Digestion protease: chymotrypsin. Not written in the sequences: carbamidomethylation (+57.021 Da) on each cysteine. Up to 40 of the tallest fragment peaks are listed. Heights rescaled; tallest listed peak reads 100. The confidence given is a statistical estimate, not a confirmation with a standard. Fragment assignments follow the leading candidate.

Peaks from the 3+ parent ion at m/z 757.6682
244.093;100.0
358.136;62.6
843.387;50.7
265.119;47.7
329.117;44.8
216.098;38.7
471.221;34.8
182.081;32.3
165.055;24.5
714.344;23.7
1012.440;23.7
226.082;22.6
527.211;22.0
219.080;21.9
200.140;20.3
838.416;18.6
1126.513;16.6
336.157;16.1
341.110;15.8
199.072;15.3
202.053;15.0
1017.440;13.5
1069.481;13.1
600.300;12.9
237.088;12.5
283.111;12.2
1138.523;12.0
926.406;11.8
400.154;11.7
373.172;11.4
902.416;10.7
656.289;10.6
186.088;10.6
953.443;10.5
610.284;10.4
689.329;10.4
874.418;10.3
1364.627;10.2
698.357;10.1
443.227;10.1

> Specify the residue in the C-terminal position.
Y, that is, tyrosine.

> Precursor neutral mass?
Result 2269.983 Da; calc: (m/z − 1.00728) × 3.

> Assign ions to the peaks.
{"182.08": "y1 +Y", "329.12": "y2 +M[Oxidation]", "400.15": "y3 +A", "698.36": "y6 +KGI", "902.42": "y8 +GM[Oxidation]", "1017.44": "y9 +D", "244.09": "b2 +NE", "358.14": "b3 +N", "471.22": "b4 +I", "714.34": "b6 +KD", "843.39": "b7 +E", "1069.48": "b9 +PE", "1126.51": "b10 +G", "265.12": "y2-CH4SO", "336.16": "y3-CH4SO", "838.42": "y8-CH4SO", "953.44": "y9-CH4SO", "1138.52": "y11-CH4SO", "1364.63": "y13-CH4SO", "226.08": "b2-H2O", "341.11": "b3-NH3", "216.10": "a2", "443.23": "a4", "186.09": "int(GQ)", "219.08": "int(AM[Oxidation])", "373.17": "int(KDE)", "527.21": "int(PEGQD)"}

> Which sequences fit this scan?
1. NENIKDEPEGQDGM[Oxidation]KGIAM[Oxidation]Y [firm, 99%]

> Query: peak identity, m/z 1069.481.
mz=1069.481; ion=b9; description=the first 9 residues (NENIKDEPE), charge 1+

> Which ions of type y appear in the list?
y1, y2, y3, y6, y8 and y9.

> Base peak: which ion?
The ion b2 accounts for m/z 244.093: the first 2 residues (NE), charge 1+.

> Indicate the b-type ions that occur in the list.
b2, b3, b4, b6, b7, b9 and b10.